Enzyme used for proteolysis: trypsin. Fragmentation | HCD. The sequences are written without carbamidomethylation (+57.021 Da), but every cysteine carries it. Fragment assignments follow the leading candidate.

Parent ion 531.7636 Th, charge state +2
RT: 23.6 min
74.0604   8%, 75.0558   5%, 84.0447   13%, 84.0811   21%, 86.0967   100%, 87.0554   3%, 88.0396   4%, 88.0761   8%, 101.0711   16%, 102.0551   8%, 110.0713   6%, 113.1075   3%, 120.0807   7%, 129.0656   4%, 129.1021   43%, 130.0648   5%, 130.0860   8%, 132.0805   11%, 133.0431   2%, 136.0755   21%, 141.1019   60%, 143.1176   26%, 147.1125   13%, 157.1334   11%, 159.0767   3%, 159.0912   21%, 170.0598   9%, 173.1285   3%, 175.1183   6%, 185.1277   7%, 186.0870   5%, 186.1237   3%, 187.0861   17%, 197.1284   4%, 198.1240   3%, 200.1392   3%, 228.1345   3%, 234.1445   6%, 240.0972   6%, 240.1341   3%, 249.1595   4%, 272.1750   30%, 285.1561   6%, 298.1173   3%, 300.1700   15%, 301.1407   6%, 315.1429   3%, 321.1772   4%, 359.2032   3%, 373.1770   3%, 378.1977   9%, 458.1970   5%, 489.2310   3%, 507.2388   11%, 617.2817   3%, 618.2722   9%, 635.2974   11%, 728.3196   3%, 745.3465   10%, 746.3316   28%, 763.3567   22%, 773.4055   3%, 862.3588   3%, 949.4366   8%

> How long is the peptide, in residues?
The peptide is 9 residues long.

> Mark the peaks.
E-H2O immonium 84.0447 | K-NH3 immonium 84.0811 | L/I immonium 86.0967 | Q immonium 101.0711 | E immonium 102.0551 | y1-H2O 129.1021 | y1-NH3 130.0860 | y1 147.1125 | W immonium 159.0912 | y2 234.1445 | a2 272.1750 | b2 300.1700 | int WQ 315.1429 | y3 321.1772 | y7-H2O^2+ 373.1770 | y4 378.1977 | y5-H2O 489.2310 | y5 507.2388 | y6-H2O 617.2817 | y6-NH3 618.2722 | y6 635.2974 | y7-H2O 745.3465 | y7-NH3 746.3316 | y7 763.3567 | y8 949.4366

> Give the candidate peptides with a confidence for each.
LWQQEGSSK [confident]

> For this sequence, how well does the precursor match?
The calculated value is m/z 531.7644, and the resulting error is -1.4 ppm.

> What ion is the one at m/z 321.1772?
At m/z 321.1772: y3, corresponding to the last 3 residues (SSK), charge 1+.

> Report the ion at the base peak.
At m/z 86.0967 the ion is L/I immonium, which denotes the immonium ion of leucine or isoleucine.

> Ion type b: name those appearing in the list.
b2.